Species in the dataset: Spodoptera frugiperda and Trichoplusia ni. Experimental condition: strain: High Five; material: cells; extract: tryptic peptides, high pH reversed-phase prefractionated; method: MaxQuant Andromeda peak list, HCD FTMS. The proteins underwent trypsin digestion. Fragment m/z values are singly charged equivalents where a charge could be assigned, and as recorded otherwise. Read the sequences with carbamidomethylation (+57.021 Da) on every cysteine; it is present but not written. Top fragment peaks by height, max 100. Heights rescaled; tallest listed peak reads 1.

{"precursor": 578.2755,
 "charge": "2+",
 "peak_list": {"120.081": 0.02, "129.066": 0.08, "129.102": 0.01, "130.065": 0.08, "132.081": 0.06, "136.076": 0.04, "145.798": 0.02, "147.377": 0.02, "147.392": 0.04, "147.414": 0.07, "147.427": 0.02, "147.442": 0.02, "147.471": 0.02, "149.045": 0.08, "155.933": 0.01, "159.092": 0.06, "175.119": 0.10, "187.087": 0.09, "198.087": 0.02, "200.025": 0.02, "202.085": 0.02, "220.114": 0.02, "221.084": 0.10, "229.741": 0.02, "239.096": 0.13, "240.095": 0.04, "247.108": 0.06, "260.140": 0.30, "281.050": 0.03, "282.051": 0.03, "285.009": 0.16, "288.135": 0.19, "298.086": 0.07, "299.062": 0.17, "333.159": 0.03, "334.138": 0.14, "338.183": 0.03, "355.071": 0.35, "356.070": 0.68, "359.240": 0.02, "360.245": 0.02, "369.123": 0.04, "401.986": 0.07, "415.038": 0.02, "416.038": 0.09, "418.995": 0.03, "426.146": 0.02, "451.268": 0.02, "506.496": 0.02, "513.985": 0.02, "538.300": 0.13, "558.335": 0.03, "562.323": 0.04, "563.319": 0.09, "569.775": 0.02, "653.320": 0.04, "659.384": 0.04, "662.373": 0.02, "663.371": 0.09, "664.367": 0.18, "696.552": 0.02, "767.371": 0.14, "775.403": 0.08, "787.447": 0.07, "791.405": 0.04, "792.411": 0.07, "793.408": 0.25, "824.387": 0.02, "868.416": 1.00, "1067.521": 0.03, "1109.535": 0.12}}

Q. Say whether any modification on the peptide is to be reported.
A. Negative.

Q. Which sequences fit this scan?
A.
#1 TWTNDSIYR	confident

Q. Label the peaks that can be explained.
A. 868.416 = y7, 260.140 = a2, 288.135 = b2, 767.371 = y6, 538.300 = y4, 175.119 = y1, 159.092 = imm W, 136.076 = imm Y, 653.320 = y5, 338.183 = y2, 451.268 = y3

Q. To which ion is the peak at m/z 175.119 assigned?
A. Assignment for m/z 175.119: y1, i.e. the last residue (R), charge 1+.

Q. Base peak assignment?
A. The signal at m/z 868.416 is annotated y7: the last 7 residues (TNDSIYR), charge 1+.

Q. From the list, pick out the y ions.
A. y1, y2, y3, y4, y5, y6 and y7.

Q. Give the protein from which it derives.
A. Sortilin-related receptor (LOC118267786, A0A9R0D2J0, Spodoptera frugiperda), residues 1730 to 1738; it is shared, with other genes numbering 2.